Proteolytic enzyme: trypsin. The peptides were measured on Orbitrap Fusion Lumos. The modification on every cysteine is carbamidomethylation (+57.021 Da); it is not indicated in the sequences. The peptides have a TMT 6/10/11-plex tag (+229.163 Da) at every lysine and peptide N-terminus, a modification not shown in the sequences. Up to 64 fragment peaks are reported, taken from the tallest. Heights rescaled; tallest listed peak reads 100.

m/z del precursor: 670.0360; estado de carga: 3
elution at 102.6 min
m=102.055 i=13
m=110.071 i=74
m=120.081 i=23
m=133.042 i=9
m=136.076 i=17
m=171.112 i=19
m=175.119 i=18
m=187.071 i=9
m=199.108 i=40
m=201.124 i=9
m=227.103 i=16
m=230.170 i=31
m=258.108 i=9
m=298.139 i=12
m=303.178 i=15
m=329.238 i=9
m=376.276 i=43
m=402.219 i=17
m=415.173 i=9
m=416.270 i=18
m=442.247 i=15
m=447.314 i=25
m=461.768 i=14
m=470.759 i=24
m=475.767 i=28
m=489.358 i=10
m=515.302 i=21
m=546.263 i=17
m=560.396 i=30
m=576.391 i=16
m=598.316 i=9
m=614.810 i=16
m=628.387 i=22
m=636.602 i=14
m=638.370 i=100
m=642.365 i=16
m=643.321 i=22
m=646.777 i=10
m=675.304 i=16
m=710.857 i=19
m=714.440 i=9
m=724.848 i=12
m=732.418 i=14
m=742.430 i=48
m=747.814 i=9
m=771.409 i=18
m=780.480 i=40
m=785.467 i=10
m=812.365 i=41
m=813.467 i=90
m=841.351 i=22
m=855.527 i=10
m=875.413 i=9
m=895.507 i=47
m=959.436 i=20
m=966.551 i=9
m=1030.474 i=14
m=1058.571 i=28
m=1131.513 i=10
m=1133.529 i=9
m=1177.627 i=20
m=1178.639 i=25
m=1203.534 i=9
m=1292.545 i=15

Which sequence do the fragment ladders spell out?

At charge 3+, a precursor m/z of 670.0360 gives a neutral mass of 2007.086 Da.

y fragments, read from the C-terminus, starting with one water and one proton (19.018):
y1 376.276: +357.258 = K(+229.16)
y2 447.314: +71.038 = A
y3 560.396: +113.082 = L/I
y5 780.480: +220.084 = a gap that fits G + Y (order open)
y6 895.507: +115.027 = D
y7 1058.571: +163.064 = Y
Spacing between the final y ion and MH+: 949.52 = a stretch that the mass alone does not identify

b ions read from the N-terminal end; the starting point is a proton (1.007):
b2 402.219: +401.212 = a gap that fits D + G, after taking off the terminal +229.16 (order open)
b3 515.302: +113.083 = L/I
b4 628.387: +113.085 = L/I
b5 742.430: +114.043 = N
b6 813.467: +71.037 = A

Between the cleavages of b 813.467 and y 1058.571, by the precursor mass: 137.06 = H

Partial sequence: <gap 401.212>LLNAHYD<gap 220.084>LAK. I and L are not distinguished.

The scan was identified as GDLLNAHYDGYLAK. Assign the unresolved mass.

401.212 = [TMT6plex]-GD (calculated 401.211)
220.084 = GY (calculated 220.085)
Peptide mass: 2007.083 Da (calculated).

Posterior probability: 99%
Peak labels: Imm-H (110.071), Imm-Y (136.076), intact tag (230.170), y_1 (376.276), b_2 (402.219), y_2 (447.314), b_7^2 (475.767), b_3 (515.302), y_3 (560.396), y_8^2 (598.316), b_9^2 (614.810), b_4 (628.387), b_10^2 (643.321), b_11^2 (724.848), b_5 (742.430), y_5 (780.480), a_6 (785.467), b_6 (813.467), y_6 (895.507), y_7 (1058.571), y_8-H2O (1177.627), y_8-H2O iso1 (1178.639)